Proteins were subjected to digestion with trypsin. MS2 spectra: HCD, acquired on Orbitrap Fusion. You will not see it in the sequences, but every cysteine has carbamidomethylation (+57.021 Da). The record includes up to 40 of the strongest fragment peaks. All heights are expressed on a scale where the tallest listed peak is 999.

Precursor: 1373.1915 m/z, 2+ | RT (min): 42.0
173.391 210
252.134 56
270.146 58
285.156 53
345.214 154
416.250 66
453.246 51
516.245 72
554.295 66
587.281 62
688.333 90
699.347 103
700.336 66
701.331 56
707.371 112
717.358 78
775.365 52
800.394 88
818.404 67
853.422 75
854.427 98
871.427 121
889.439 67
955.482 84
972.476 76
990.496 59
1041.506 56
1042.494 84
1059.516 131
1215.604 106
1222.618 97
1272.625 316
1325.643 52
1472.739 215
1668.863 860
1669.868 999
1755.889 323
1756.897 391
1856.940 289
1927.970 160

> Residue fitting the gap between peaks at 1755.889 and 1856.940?
A residue mass of 101.048, that of threonine (T), matches the observed gap of 101.051.

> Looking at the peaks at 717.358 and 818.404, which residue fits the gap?
Observed 101.046, residue mass 101.048, matched to threonine (T).

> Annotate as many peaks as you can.
345.214 (y3), 416.250 (y4), 707.371 (y7), 854.427 (y8), 955.482 (y9), 1215.604 (y11), 1272.625 (y12), 1472.739 (y14), 1668.863 (y16), 1755.889 (y17), 1856.940 (y18), 1927.970 (y19), 285.156 (b3), 453.246 (b5), 554.295 (b6), 717.358 (b7), 818.404 (b8), 889.439 (b9), 990.496 (b10), 1222.618 (y24-NH3 2+), 699.347 (b7-H2O), 700.336 (b7-NH3), 800.394 (b8-H2O), 871.427 (b9-H2O), 972.476 (b10-H2O), 1059.516 (b11-H2O), 252.134 (int PAT-H2O), 270.146 (int PAT), 1669.868 (y16 iso1), 1756.897 (y17 iso1)

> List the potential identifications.
* VANPATYTATSPVVTGPYTFGSFAPTK (high, 99%)

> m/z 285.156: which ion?
The ion at m/z 285.156 is b3, corresponding to the first 3 residues (VAN), charge 1+.

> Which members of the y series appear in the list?
y3, y4, y7, y8, y9, y11, y12, y14, y16, y17, y18 and y19.

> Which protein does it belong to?
Oligopeptide-binding protein AppA (appA2, A0A0D8FSY8), residues 194 to 220.

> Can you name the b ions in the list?
b3, b5, b6, b7, b8, b9 and b10.